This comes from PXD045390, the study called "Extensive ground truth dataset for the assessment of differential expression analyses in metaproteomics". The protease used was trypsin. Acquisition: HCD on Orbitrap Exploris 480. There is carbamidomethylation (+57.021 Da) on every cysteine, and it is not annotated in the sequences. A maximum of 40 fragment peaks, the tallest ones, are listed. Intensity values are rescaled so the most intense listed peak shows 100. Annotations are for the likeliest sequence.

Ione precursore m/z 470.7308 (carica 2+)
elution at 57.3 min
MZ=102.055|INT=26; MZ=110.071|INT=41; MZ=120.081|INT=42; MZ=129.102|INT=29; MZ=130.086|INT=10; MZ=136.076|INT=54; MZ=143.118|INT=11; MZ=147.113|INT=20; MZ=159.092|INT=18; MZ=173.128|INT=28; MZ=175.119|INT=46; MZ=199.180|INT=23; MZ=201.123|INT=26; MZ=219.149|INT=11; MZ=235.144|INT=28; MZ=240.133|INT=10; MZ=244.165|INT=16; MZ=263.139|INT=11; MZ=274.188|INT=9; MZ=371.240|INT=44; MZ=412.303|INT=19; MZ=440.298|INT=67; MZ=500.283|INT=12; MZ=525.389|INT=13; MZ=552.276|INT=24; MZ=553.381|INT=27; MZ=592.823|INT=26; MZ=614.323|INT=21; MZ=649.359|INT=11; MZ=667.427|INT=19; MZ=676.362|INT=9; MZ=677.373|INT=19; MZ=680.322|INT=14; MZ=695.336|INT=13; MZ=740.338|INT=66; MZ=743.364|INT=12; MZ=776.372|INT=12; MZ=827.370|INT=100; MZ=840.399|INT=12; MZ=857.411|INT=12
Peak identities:
- y7, 827.370
- y6, 740.338
- y1, 175.119
- imm(F), 120.081
- a2, 173.128
- imm(E), 102.055
- b2, 201.123
- y4, 552.276
- b3-H2O, 240.133
Match: ISGMFTER
Reliability: 98%
Precursor mass error: -1.4 ppm
Matched intensity: 36%
Stretches of unproven order: G3-M4, F5-E7